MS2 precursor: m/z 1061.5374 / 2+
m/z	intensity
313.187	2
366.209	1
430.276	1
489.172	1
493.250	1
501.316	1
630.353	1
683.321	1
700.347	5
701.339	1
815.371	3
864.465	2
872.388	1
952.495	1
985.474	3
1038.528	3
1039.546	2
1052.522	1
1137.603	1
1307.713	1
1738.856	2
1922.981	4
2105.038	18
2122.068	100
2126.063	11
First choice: QALAC(+57.02)GVDGIVSSPHEAALAR - 0.65; or QAIAC(+57.02)GVDGIVSSPHEAALAR - 0.30
These differ only by I and L, which have the same mass.
Peaks accounted for (best match): 2122.068 (parent); 700.347 (b7); 1922.981 (y19); 985.474 (b10); 815.371 (b8); 1038.528 (y10); 313.187 (b3); 864.465 (y8); 1738.856 (y17); 683.321 (b7-NH3); 501.316 (y5); 1307.713 (y13); 430.276 (y4); 366.209 (b4-H2O); 1137.603 (y11); 1052.522 (parent-H2O^2); 872.388 (b9); 630.353 (y6)

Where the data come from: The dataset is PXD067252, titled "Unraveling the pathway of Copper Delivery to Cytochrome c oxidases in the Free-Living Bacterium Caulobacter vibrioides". The sample was taken from Caulobacter vibrioides NA1000. The sample: strain: NA1000; material: whole cells. Protease used: trypsin. Data were collected on timsTOF Pro.